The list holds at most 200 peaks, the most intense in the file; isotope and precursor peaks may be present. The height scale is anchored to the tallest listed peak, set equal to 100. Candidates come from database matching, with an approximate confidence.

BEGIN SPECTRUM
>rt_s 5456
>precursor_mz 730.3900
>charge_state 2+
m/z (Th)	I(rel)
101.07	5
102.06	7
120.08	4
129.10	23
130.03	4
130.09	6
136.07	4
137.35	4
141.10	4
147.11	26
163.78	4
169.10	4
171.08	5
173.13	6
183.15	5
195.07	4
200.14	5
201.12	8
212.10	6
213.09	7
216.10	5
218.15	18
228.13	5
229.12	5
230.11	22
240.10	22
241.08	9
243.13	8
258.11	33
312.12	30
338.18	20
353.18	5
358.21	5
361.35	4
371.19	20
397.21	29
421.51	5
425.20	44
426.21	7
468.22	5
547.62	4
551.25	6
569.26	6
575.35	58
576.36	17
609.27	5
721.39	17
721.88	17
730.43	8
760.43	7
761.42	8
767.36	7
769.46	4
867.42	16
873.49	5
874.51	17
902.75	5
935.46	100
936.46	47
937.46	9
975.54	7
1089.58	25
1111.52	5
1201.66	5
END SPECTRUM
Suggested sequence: QELNTLAN(+0.98)PFLAK 99%
Calculated mass: 1458.7718 Da
Error: -4.4 ppm
Share of listed intensity explained: 54%
Protein match: Alpha-hemoglobin-stabilizing protein (AHSP, Q9NZD4)
Species: Homo sapiens
Neutral mass: 1458.765 Da
Residues whose order the peaks leave open: Q1-E2, A7-N8, P9-L11
Annotation:
- y1+, 147.11
- y2+, 218.15
- y5+, 575.35
- y7+, 761.42
- y8+, 874.51
- y9+, 975.54
- y10+, 1089.58
- b2+, 258.11
- b3+, 371.19
- y1-H2O+, 129.10
- y1-NH3+, 130.09
- y2-H2O+, 200.14
- y2-NH3+, 201.12
- b2-H2O+, 240.10
- b2-NH3+, 241.08
- b3-H2O+, 353.18
- b5-NH3+, 569.26
- b8-H2O+, 867.42
- a1+, 101.07
- a2+, 230.11
- p-H2O++, 721.39
- p-NH3++, 721.88
- N(+0.98)P internal, 213.09
- NT internal, 216.10
- LN internal, 228.13
- EL internal, 243.13
- PFL internal, 358.21
- LAN(+0.98)P internal, 397.21
- imm E, 102.06
- imm F, 120.08
- y5+ isotope, 576.36

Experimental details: The sample analysed here came from Homo sapiens. Sample conditions: material: erythroid cells differentiated from umbilical cord blood; fraction: SCX fraction 2; method: label-free, Q Exactive. The peptides come from proteins digested with trypsin. The method of fragmentation was HCD.